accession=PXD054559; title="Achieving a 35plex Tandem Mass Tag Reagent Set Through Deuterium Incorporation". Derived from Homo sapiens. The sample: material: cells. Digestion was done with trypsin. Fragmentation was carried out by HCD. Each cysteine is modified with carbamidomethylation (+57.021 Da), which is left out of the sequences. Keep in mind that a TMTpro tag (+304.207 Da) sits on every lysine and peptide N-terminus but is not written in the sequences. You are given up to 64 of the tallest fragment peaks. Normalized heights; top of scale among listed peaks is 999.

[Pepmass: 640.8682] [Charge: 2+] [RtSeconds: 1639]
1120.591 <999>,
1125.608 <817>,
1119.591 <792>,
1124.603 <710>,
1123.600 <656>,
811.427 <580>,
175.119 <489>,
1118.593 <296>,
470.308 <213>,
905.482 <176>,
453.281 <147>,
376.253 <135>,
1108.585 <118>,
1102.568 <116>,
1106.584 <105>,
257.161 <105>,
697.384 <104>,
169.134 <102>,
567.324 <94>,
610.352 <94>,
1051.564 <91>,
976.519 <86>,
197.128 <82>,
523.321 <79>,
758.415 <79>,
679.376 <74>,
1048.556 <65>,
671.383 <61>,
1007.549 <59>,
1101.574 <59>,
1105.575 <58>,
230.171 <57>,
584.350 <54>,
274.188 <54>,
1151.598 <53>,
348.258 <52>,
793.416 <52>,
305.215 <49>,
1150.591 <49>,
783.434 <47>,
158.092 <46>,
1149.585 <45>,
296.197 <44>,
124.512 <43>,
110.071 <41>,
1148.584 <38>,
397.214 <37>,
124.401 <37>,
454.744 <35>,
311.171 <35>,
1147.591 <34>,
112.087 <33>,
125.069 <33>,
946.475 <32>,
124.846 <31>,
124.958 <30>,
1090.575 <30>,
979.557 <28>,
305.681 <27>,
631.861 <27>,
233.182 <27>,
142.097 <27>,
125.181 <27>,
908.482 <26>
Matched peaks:
y1 +R: 175.119
y2 +V: 274.188
y4 +PV: 470.308
y5 +N: 584.350
y6 +S: 671.383
y7 +S: 758.415
y8 +F: 905.482
b1 +A: 376.253
b2 +F: 523.321
b3 +S: 610.352
b4 +S: 697.384
b5 +N: 811.427
b6 +P: 908.482
b7 +V: 1007.549
y1-NH3: 158.092
y2-NH3: 257.161
y4-NH3: 453.281
y5-NH3: 567.324
b4-H2O: 679.376
b5-H2O: 793.416
a1: 348.258
a5: 783.434
a7: 979.557
prec-H2O++: 631.861
internal PVV: 296.197
internal NPV: 311.171
imm R-NH3: 112.087
tag ion: 305.215
Match: AFSSNPVVR
Confidence: very strong, 99%
Mods: only the fixed ones
Molecular formula: C51[13C]7H94N14[15N]2O16
Calculated monoisotopic mass: 1279.7209 Da
Bonds covered: 8 of 8
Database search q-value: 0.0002
Protein: Nuclear cap-binding protein subunit 3 (NCBP3, Q53F19)
Position in protein: 504-512